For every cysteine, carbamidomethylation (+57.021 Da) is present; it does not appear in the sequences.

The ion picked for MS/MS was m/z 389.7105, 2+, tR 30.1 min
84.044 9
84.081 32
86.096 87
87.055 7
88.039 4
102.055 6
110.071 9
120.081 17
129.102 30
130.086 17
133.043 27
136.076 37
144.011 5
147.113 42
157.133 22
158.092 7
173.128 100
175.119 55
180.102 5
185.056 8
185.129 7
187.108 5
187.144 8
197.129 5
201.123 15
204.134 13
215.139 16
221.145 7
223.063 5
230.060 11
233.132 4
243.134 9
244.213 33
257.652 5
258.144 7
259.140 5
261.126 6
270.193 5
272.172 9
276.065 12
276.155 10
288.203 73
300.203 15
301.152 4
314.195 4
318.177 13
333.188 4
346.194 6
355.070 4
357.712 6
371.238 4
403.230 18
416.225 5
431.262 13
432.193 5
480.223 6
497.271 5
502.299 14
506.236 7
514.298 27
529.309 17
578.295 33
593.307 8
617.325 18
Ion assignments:
ion	m/z
a2	173.13
immonium L/I	86.10
y1	147.11
y5	578.30
immonium K-NH3	84.08
y1-H2O	129.10
y5-CH4SO	514.30
y1-NH3	130.09
b2	201.12
y3	318.18
y4	431.26
y2	204.13
immonium N	87.06
y6^2+	346.19
precursor-CH4SO^2+	357.71
int. M[Oxidation]LNG	432.19
y2-NH3	187.11
y3-NH3	301.15
y6-CH4SO^2+	314.20
Putative peptide: SLM[Oxidation]LNGK
Estimated probability: 99%
Close rivals: none
Modifications: oxidation on M3; Precursor error: +1.2 ppm; Matched intensity: 45%; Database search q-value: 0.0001

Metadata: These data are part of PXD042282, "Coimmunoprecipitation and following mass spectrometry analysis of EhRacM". The sample was prepared from Entamoeba histolytica HM-1:IMSS. The peptides result from digestion with trypsin. Instrument used: Orbitrap Fusion Lumos.